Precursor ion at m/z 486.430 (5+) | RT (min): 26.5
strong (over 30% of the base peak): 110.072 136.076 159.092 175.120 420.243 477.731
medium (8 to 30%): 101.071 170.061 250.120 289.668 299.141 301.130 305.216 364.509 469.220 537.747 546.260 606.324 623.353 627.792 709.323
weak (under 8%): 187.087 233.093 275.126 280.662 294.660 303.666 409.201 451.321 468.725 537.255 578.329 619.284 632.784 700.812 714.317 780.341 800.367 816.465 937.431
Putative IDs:
#1 (tmtpro)-DWQNYYYHHQQDRDR, probability 0.99
Calculated mass: 2427.1065 Da
Intensity explained: 82%
Cleavages seen: 8 of 14
From protein: Heterogeneous nuclear ribonucleoprotein U-like protein 2 (Hnrnpul2, Q00PI9)
Species: Mus musculus
Neutral mass: 2427.114 Da
Stretches of unproven order: Q3-Y5, Q10-D14
Explained peaks: 101.071 imm. Q, 110.072 imm. H, 136.076 imm. Y, 159.092 imm. W, 175.120 y1, 275.126 int(HH), 301.130 int(YH), 305.216 cleaved tag, 364.509 y8+++, 409.201 y6++, 420.243 b1, 468.725 y7-H2O++, 469.220 y7-NH3++, 477.731 y7++, 537.255 y8-H2O++, 537.747 y8-NH3++, 546.260 y8++, 578.329 a2, 606.324 b2, 619.284 y9-NH3++, 627.792 y9++, 700.812 y10-NH3++, 709.323 y10++, 800.367 y6-NH3, 937.431 y7-NH3

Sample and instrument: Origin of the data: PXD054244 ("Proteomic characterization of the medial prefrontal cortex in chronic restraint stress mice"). The sample was obtained from Mus musculus. Sample details: material: medial prefrontal cortex. The protease here was trypsin. MS instrument: Orbitrap Fusion Lumos.